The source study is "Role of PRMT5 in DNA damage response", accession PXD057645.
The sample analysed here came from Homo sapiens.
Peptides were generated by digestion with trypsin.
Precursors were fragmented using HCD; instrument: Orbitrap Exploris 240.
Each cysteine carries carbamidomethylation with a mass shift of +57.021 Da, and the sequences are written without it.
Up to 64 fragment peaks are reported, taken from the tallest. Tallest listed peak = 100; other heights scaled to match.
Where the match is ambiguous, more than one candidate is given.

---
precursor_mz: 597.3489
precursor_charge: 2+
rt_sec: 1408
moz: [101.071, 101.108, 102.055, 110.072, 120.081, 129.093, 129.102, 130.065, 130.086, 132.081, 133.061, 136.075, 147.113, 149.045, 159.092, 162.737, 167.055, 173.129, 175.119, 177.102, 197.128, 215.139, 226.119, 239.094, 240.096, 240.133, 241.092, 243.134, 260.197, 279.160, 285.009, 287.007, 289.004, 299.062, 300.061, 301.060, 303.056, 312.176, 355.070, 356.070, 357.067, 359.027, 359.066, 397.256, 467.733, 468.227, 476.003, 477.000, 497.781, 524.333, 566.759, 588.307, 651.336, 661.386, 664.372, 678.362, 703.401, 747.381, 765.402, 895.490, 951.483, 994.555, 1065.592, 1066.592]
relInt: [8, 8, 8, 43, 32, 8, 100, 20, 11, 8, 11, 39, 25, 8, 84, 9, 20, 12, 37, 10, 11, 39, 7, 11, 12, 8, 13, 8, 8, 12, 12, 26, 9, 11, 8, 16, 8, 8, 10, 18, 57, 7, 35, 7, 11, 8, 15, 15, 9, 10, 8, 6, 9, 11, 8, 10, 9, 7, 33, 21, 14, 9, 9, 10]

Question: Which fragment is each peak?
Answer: y1 at 175.119, y2 at 312.176, y4 at 524.333, y5 at 661.386, y7 at 895.490, y8 at 994.555, y8 2+ at 497.781, y9 at 1065.592, a1 at 101.108, imm. H at 110.072, imm. F at 120.081, y9 13C at 1066.592

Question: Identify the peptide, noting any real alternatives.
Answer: KAVSFHLVHR
ID confidence: 99%

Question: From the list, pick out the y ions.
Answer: y1, y2, y4, y5, y7, y8 and y9.